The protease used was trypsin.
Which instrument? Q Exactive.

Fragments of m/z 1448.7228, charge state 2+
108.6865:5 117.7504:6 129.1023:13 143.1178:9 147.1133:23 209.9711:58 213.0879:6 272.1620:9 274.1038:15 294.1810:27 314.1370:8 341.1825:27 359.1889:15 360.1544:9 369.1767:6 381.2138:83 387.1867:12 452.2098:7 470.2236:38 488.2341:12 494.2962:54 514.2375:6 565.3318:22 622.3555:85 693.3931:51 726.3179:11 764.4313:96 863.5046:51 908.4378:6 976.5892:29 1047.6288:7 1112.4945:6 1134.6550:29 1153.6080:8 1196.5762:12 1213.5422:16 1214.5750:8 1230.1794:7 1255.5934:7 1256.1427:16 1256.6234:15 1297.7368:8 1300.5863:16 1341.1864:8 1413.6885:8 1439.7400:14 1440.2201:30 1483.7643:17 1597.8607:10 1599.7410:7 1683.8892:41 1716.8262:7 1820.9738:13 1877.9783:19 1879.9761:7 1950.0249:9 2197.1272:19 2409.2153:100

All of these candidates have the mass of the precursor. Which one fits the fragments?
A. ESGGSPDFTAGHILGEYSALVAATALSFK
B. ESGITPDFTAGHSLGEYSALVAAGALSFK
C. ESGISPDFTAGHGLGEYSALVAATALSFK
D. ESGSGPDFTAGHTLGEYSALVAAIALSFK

B. Looking at matched b and y ions, we get 6 for A, 26 for B, 7 for C and 6 for D.

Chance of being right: 99%
What each peak is:
y1-H2O	129.1023
y1	147.1133
int(PD)	213.0879
int(GIT)	272.1620
b3	274.1038
y2	294.1810
int(TPD)	314.1370
int(PDF)	360.1544
b4-H2O	369.1767
y3	381.2138
b4	387.1867
b5-H2O	470.2236
b5	488.2341
y4	494.2962
y5	565.3318
y6	622.3555
y7	693.3931
y8	764.4313
y9	863.5046
y10	976.5892
y11	1047.6288
y12	1134.6550
y24-NH3++	1196.5762
b12	1213.5422
y13	1297.7368
b13	1300.5863
b14	1413.6885
prec-H2O++	1439.7400
prec-NH3++	1440.2201
y15	1483.7643
b16	1599.7410
y17	1683.8892
y18	1820.9738
y19	1877.9783
y22	2197.1272
y24	2409.2153